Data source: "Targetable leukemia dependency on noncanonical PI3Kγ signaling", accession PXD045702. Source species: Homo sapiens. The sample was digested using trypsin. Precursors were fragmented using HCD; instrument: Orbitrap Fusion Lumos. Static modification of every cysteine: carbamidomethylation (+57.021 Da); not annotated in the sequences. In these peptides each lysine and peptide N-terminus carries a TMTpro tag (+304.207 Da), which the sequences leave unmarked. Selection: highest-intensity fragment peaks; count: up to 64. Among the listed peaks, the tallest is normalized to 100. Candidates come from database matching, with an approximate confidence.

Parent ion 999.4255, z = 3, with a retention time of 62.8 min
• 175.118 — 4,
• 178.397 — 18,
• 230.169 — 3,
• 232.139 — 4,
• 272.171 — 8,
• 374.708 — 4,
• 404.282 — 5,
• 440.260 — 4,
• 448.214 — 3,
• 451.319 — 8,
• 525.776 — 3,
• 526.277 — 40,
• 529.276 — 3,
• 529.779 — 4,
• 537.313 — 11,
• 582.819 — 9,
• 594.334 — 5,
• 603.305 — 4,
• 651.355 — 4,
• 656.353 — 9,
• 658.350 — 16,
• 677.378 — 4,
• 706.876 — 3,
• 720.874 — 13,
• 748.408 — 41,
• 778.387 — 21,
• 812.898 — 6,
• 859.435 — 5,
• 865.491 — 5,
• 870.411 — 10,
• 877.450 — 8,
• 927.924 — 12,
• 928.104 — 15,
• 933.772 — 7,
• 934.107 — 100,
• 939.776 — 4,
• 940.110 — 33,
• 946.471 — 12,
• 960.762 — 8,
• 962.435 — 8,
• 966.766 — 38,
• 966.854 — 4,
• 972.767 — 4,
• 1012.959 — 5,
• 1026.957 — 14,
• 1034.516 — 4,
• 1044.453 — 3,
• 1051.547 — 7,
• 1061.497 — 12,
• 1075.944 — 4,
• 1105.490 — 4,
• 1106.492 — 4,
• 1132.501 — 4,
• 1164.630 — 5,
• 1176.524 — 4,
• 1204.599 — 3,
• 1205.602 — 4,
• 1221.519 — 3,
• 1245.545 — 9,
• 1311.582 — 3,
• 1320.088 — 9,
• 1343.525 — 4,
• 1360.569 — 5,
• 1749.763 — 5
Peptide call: QRPSYDIFEDS[+79.9663]DDS[+79.9663]EPGGPPAPR
Est. probability: 99%
Mods: phosphorylation on S11 and phosphorylation on S14; Molecular formula: C116[13C]7H185N31[15N]2O50P2; Precursor error: -1.7 ppm; Matched intensity: 48%; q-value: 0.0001; Source protein: Histone-lysine N-methyltransferase 2B (KMT2B, Q9UMN6); Taxon: Homo sapiens; Order taken from the database: Q1-D6, S11-D13, P20-A21
Assignments: {"175.12": "y1+", "272.17": "y2+", "440.26": "y4+", "537.31": "y5+", "594.33": "y6+", "651.36": "y7+", "748.41": "y8+", "374.71": "y8++", "877.45": "y9+", "1044.45": "y10+", "1051.55": "b6+", "526.28": "b6++", "1164.63": "b7+", "582.82": "b7++", "656.35": "b8++", "720.87": "b9++", "778.39": "b10++", "859.44": "y9-H2O+", "946.47": "y10-H3PO4+", "1061.50": "y11-H3PO4+", "1176.52": "y12-H3PO4+", "1343.53": "y13-H3PO4+", "1034.52": "b6-NH3+", "812.90": "b11-H3PO4++", "870.41": "b12-H3PO4++", "927.92": "b13-H3PO4++", "1075.94": "b15-H3PO4++", "966.77": "p-H3PO4+++"}